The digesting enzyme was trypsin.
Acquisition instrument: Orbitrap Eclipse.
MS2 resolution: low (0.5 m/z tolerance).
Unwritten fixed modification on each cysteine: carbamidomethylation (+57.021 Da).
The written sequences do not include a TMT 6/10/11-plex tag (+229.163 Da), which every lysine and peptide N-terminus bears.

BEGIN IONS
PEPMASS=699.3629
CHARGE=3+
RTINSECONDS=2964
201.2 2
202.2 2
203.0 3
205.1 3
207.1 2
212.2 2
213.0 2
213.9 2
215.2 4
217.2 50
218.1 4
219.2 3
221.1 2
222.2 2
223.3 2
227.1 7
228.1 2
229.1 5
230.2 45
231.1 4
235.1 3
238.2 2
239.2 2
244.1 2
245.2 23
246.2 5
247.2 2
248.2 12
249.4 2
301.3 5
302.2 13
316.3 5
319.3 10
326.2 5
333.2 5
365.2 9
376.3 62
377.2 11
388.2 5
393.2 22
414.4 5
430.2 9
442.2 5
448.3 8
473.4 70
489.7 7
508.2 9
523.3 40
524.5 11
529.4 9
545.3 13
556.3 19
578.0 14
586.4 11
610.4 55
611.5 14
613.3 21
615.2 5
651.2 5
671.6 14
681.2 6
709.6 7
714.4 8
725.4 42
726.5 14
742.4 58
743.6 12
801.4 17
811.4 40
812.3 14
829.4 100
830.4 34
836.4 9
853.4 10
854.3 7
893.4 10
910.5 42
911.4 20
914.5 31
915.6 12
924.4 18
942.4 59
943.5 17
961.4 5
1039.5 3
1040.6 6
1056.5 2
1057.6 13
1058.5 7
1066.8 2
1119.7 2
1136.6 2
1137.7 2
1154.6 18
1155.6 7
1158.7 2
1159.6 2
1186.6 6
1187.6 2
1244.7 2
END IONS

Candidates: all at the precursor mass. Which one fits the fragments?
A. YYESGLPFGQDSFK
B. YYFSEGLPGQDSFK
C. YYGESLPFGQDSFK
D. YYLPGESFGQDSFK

C, sequence YYGESLPFGQDSFK. Ion types: b and y; matched: 16 for A, 9 for B, 18 for C and 13 for D.

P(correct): 99%
Interpreted peaks: a1 365.2; y1 376.3; y1 isotope 377.2; b1 393.2; y2 523.3; y7++ 529.4; b2 556.3; y8++ 578.0; y3 610.4; y3 isotope 611.5; b3 613.3; y4 725.4; y4 isotope 726.5; y11++ or b4 742.4; a5 801.4; b5-H2O 811.4; b5-H2O isotope 812.3; b5 829.4; b5 isotope 830.4; y5-NH3 836.4; y5 853.4; y5 isotope 854.3; y6-NH3 893.4; y6 910.5; y6 isotope 911.4; a6 914.5; b6-H2O 924.4; b6 942.4; b6 isotope 943.5; b7 1039.5; y7-NH3 1040.6; y7 1057.6; y7 isotope 1058.5; y8-H2O 1136.6; y8 1154.6; y8 isotope 1155.6; b8 1186.6; b8 isotope 1187.6